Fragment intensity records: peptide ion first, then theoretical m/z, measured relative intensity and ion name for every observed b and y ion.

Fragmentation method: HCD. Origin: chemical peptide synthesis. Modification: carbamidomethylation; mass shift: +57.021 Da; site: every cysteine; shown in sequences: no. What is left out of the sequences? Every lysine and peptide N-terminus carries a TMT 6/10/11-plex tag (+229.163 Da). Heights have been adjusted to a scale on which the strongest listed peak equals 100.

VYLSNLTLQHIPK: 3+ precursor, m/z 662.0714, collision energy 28
    1261.735 | 9 "b9"
    1133.677 | 2 "b8"
    1020.593 | 4 "b7"
    919.545 | 3 "b6"
    851.530 | 2 "y5"
    828.488 | 2 "y12++"
    806.461 | 4 "b5"
    756.443 | 35 "b11++"
    699.901 | 46 "b10++"
    692.418 | 1 "b4"
    605.386 | 2 "b3"
    586.413 | 10 "y3"
    533.335 | 1 "y7++"
    492.302 | 2 "b2"
    482.811 | 2 "y6++"
    473.328 | 100 "y2"
    426.269 | 3 "y5++"
    376.276 | 44 "y1"
    362.239 | 5 "y4++"
    329.239 | 2 "b1"

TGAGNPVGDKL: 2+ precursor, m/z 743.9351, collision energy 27
    1156.652 | 7 "y10"
    1028.594 | 7 "y8"
    998.510 | 48 "b9"
    971.572 | 3 "y7"
    883.484 | 3 "b8"
    857.529 | 28 "y6"
    826.462 | 11 "b7"
    760.477 | 2 "y5"
    727.394 | 2 "b6"
    678.388 | 35 "b10++"
    661.408 | 15 "y4"
    630.341 | 42 "b5"
    604.387 | 4 "y3"
    578.830 | 2 "y10++"
    516.298 | 7 "b4"
    489.360 | 100 "y2"
    459.276 | 14 "b3"
    388.239 | 6 "b2"
    331.218 | 16 "b1"

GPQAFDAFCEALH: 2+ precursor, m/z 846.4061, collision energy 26
    1536.735 | 17 "b12"
    1423.651 | 17 "b11"
    1352.614 | 7 "b10"
    1223.572 | 5 "b9"
    1063.541 | 16 "b8"
    916.473 | 19 "b7"
    845.435 | 22 "b6"
    730.409 | 10 "b5"
    629.271 | 4 "y5"
    583.340 | 7 "b4"
    512.303 | 5 "b3"
    340.198 | 11 "y3"
    287.192 | 5 "b1"
    269.161 | 29 "y2"
    156.077 | 100 "y1"

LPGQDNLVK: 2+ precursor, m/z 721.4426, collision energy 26
    1099.631 | 100 "y8"
    1066.609 | 9 "b8"
    1002.578 | 4 "y7"
    967.541 | 6 "b7"
    945.557 | 3 "y6"
    854.457 | 3 "b6"
    817.498 | 7 "y5"
    740.414 | 18 "b5"
    702.471 | 25 "y4"
    625.387 | 3 "b4"
    588.428 | 5 "y3"
    550.319 | 47 "y8++"
    497.328 | 2 "b3"
    475.344 | 14 "y2"
    440.307 | 2 "b2"
    376.276 | 29 "y1"
    343.254 | 98 "b1"

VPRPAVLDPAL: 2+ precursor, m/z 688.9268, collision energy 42
    1077.662 | 12 "b8"
    1048.615 | 4 "y10"
    962.635 | 2 "b7"
    849.551 | 4 "b6"
    623.379 | 2 "b10++"
    587.861 | 6 "b9++"
    582.393 | 2 "b3"
    539.335 | 100 "b8++"
    481.821 | 8 "b7++"
    425.279 | 7 "b6++"
    415.219 | 1 "y4"
    375.745 | 6 "b5++"
    329.239 | 25 "b1"
    300.192 | 12 "y3"
    203.139 | 4 "y2"
    132.102 | 2 "y1"

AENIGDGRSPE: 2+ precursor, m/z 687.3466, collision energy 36
    1073.486 | 17 "y10"
    944.443 | 19 "y9"
    886.447 | 9 "b7"
    829.425 | 86 "b6"
    717.316 | 13 "y7"
    714.398 | 12 "b5"
    660.295 | 3 "y6"
    657.377 | 23 "b4"
    613.820 | 4 "b10++"
    565.294 | 17 "b9++"
    545.268 | 100 "y5"
    544.293 | 31 "b3"
    521.778 | 39 "b8++"
    430.250 | 20 "b2"
    332.145 | 11 "y3"
    301.207 | 12 "b1"
    245.113 | 42 "y2"